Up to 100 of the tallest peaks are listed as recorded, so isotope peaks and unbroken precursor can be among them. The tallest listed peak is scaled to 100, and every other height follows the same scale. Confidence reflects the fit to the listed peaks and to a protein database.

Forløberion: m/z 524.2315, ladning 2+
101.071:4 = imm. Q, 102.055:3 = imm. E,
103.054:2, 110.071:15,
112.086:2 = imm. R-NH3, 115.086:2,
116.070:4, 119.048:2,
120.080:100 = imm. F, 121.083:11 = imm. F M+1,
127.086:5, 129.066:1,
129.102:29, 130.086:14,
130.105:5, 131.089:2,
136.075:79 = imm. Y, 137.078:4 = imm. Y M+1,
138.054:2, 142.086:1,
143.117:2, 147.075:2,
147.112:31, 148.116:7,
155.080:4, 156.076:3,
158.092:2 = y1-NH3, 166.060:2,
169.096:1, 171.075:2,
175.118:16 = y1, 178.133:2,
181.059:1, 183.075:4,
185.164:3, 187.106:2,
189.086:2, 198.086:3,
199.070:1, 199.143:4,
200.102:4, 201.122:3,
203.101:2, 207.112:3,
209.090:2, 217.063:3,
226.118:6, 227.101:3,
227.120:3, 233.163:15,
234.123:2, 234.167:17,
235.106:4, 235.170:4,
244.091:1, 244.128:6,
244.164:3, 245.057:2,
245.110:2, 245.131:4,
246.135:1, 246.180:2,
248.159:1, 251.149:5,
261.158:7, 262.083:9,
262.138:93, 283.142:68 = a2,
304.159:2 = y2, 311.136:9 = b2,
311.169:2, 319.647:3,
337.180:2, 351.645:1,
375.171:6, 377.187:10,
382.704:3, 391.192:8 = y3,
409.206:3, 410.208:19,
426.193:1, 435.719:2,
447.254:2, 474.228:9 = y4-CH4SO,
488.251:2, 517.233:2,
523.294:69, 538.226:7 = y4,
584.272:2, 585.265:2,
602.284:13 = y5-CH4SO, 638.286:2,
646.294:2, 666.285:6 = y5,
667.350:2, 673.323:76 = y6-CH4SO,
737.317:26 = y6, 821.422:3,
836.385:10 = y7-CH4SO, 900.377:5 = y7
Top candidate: FYAQM[+15.9949]SER
Estimated confidence: firm
Modified residues: oxidation on M5
Chemical formula: C45H66N12O15S
Theoretical neutral mass: 1046.4491 Da
Mass error: -0.7 ppm
Cleavages seen: 7 of 7
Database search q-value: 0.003
Stretches of unproven order: none

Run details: Proteolysis: trypsin. Data were collected on Q Exactive. Fragment peaks have been charge-reduced to 1+ wherever their charge could be determined.